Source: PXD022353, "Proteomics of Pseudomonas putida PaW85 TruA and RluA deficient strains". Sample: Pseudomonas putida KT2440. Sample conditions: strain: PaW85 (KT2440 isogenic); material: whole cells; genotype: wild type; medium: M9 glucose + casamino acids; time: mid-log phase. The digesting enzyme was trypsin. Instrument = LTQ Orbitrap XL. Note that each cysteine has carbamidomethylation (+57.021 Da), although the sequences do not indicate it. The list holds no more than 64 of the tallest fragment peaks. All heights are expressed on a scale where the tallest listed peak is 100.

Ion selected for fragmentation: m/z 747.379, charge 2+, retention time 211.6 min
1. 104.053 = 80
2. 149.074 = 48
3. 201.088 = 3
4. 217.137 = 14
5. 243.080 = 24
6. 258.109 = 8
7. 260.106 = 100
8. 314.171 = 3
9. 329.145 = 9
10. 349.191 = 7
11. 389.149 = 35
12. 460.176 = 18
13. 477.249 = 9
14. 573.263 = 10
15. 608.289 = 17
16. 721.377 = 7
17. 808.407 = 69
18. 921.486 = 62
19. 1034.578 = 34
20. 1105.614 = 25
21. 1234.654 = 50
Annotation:
349.191: y3+ +MAK
477.249: y4+ +Q
608.289: y5+ +M
721.377: y6+ +L
808.407: y7+ +S
921.486: y8+ +I
1034.578: y9+ +L
1105.614: y10+ +A
1234.654: y11+ +E
260.106: b2+ +MQ
389.149: b3+ +E
573.263: b5+ +AL
243.080: b2-NH3+
201.088: internal EA
258.109: internal QE
314.171: internal EAL
329.145: internal QEA
104.053: imm M
Interpretation: MQEALISLMQMAK
Posterior probability: 99%
Modified residues: none | Formula: C63H112N16O19S3 | Calculated monoisotopic mass: 1492.7452 Da | Share of listed intensity explained: 87% | Backbone bonds with an ion: 9 of 12 | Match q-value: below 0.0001 | Organism: Pseudomonas putida